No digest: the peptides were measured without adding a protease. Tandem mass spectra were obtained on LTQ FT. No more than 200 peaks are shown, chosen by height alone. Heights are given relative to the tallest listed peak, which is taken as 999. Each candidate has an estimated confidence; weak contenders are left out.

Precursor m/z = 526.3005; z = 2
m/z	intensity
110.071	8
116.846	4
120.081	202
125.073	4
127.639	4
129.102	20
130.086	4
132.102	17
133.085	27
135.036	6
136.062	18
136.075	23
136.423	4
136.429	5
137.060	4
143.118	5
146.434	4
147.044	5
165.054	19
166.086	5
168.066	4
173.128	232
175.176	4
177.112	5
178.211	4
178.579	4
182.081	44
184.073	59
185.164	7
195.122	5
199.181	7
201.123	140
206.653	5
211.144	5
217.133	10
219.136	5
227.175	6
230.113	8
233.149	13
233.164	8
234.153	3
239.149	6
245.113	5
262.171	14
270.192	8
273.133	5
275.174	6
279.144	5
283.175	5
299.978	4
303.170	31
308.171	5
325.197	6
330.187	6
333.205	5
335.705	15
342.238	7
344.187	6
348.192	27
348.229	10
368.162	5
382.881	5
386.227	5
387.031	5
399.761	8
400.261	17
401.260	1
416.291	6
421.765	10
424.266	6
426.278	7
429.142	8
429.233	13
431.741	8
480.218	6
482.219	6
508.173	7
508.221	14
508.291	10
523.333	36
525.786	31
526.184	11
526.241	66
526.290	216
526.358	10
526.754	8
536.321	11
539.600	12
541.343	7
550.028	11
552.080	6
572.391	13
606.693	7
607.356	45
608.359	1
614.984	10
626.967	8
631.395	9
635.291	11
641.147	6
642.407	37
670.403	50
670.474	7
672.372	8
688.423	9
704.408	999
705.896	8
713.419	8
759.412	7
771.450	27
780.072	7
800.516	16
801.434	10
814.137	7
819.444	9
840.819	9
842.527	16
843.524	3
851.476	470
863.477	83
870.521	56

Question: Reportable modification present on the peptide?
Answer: None to report.

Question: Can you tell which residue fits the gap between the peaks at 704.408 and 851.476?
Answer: The peaks are 147.068 apart, matching phenylalanine (F) with residue mass 147.068.

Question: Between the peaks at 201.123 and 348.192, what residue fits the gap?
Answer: The gap is 147.069, which matches phenylalanine (F), residue mass 147.068.

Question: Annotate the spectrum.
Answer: 120.081 -> imm F, 136.075 -> imm Y, 173.128 -> a(2), 182.081 -> y(1), 201.123 -> b(2), 325.197 -> internal PAR, 348.192 -> b(3), 386.227 -> b(7)++, 424.266 -> internal PARV, 523.333 -> internal PARVV, 536.321 -> y(4), 607.356 -> y(5), 608.359 -> y(5) isotope, 704.408 -> y(6), 771.450 -> b(7), 842.527 -> a(8), 843.524 -> a(8) isotope, 851.476 -> y(7), 870.521 -> b(8)

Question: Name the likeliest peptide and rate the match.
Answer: SLFPARVVY [99%]

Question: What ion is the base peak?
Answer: The signal at m/z 704.408 corresponds to y(6), namely the last 6 residues (PARVVY), charge 1+.

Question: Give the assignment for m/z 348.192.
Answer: m/z 348.192 represents b(3), namely the first 3 residues (SLF), charge 1+.

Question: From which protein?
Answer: Inositol 1,4,5-trisphosphate-gated calcium channel ITPR3 (ITPR3, Q14573), residues 2488 to 2496.